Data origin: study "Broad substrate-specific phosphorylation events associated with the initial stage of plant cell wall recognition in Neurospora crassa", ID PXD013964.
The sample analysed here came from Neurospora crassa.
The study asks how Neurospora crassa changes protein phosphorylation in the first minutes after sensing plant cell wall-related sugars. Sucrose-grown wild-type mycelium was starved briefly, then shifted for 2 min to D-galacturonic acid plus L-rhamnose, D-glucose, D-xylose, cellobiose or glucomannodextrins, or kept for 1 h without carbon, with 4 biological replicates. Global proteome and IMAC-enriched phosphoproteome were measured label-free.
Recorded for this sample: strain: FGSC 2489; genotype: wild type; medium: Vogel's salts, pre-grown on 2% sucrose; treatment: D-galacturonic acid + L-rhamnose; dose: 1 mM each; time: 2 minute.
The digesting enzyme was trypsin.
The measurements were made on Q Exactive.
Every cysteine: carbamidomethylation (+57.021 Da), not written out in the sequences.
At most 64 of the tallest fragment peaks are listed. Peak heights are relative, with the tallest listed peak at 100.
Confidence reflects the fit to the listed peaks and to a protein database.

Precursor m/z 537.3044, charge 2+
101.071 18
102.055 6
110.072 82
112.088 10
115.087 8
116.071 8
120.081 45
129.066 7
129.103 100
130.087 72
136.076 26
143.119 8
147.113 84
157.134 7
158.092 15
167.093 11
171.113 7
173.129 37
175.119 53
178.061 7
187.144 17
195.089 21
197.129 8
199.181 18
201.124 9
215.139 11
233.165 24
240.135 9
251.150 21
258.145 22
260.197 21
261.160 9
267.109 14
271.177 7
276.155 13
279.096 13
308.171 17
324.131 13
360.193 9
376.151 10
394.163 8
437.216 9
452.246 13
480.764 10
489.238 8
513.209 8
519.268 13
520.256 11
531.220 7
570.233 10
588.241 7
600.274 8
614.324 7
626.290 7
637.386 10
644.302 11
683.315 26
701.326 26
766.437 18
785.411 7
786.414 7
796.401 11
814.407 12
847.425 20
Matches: {"IGHEYTLIK": 0.99}
Modified residues: none | Calculated monoisotopic mass: 1072.5917 Da | Intensity explained: 52% | Cleavages seen: 8 of 8 | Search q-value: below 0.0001 | Protein match: Inhibitor I9 domain-containing protein (NCU16822, V5INN0) | Location: 75-83 | Taxon: Neurospora crassa | Measured neutral mass: 1072.594 Da | Residues whose order the peaks leave open: none
Assigned peaks: 102.055 -> immonium E, 110.072 -> immonium H, 129.103 -> y1-H2O, 130.087 -> y1-NH3, 136.076 -> immonium Y, 143.119 -> a2, 147.113 -> y1, 171.113 -> b2, 260.197 -> y2, 308.171 -> b3, 324.131 -> int. GHE, 376.151 -> int. EYT-H2O, 394.163 -> int. EYT, 437.216 -> b4, 452.246 -> y7++, 480.764 -> y8++, 531.220 -> int. HEYT, 600.274 -> b5, 637.386 -> y5, 683.315 -> b6-H2O, 701.326 -> b6, 766.437 -> y6, 786.414 -> a7, 796.401 -> b7-H2O, 814.407 -> b7